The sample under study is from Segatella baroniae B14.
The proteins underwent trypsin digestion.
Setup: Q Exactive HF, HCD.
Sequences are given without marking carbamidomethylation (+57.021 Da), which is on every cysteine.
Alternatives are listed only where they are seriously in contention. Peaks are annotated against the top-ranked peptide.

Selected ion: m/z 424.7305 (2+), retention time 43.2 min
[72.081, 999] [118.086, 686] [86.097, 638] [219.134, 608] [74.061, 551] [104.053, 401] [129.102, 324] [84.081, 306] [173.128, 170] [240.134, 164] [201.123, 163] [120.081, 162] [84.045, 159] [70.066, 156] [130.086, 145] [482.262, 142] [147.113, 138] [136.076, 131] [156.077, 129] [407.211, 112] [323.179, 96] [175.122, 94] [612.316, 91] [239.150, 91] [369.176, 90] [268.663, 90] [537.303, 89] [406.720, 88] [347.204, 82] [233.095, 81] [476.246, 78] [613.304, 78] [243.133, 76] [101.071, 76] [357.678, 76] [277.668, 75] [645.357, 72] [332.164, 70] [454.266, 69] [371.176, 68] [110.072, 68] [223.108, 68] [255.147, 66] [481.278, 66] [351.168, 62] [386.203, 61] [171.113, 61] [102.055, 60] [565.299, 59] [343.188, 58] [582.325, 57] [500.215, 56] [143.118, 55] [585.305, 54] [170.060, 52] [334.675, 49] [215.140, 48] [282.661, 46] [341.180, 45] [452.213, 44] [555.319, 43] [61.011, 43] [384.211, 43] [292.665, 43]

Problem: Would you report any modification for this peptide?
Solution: No modification to report.

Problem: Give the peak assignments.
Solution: y1 118.086, y2 219.134, b3 386.203, y2-H2O 201.123, y3-H2O 332.164, b2-H2O 239.150, b2-NH3 240.134, b3-NH3 369.176, b4-H2O 481.278, b4-NH3 482.262, b5-H2O 612.316, b5-NH3 613.304, b6-NH3(2+) 357.678, a1 101.071, internal-EI-CO 215.140, internal-MT 233.095, internal-EI 243.133, immonium V 72.081, immonium T 74.061, immonium E-H2O 84.045, immonium K-NH3 84.081, immonium L/I 86.097, immonium E 102.055, immonium M 104.053

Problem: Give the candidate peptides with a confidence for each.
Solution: QKEIMTV (highly likely, 90%)

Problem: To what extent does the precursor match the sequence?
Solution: A theoretical m/z of 424.7309 puts the error at -1.1 ppm.